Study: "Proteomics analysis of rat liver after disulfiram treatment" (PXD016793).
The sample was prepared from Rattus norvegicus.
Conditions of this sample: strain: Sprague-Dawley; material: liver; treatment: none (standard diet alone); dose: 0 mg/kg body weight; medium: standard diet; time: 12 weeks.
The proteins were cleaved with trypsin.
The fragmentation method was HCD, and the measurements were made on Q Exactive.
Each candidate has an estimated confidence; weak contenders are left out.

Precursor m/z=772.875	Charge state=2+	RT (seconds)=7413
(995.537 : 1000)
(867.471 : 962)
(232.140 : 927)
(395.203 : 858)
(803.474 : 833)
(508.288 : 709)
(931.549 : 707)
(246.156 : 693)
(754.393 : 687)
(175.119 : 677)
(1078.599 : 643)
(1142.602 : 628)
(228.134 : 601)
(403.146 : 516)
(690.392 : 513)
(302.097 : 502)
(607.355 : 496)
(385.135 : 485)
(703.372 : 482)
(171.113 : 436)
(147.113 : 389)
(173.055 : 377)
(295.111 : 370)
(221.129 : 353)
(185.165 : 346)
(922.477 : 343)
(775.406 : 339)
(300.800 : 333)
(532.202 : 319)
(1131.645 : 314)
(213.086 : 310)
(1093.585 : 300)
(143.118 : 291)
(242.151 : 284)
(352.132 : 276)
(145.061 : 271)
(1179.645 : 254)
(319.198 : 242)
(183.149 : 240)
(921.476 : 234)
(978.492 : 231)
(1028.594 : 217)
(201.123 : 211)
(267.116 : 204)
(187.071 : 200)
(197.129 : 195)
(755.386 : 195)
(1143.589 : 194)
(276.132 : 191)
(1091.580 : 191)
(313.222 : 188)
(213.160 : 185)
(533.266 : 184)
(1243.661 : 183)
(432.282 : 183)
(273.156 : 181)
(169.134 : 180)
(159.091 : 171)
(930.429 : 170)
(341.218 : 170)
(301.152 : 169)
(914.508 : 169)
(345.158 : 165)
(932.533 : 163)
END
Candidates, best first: {"N[+0.9840]GETFQLM[+15.9949]VLYGR": "firm"}
Molecular formula: C68H105N17O22S
Theoretical neutral mass: 1543.7341 Da
Explained intensity: 54%
Bond coverage: 11 of 12
Precursor neutral mass: 1543.735 Da
Residues the ladder does not order: N1-G2
Ions assigned: {"y1": 175.119, "y2": 232.140, "y3": 395.203, "y4": 508.288, "y5": 607.355, "y6": 754.393, "y7": 867.471, "y8": 995.537, "y9": 1142.602, "b2": 173.055, "b3": 302.097, "b4": 403.146, "y6-CH4SO": 690.392, "y7-CH4SO": 803.474, "y9-CH4SO": 1078.599, "y10-CH4SO": 1179.645, "b4-H2O": 385.135, "b5-H2O": 532.202, "a2": 145.061, "int(VL-CO)": 185.165, "int(GE)": 187.071, "int(VL)": 213.160, "int(QL)": 242.151, "int(FQ)": 276.132}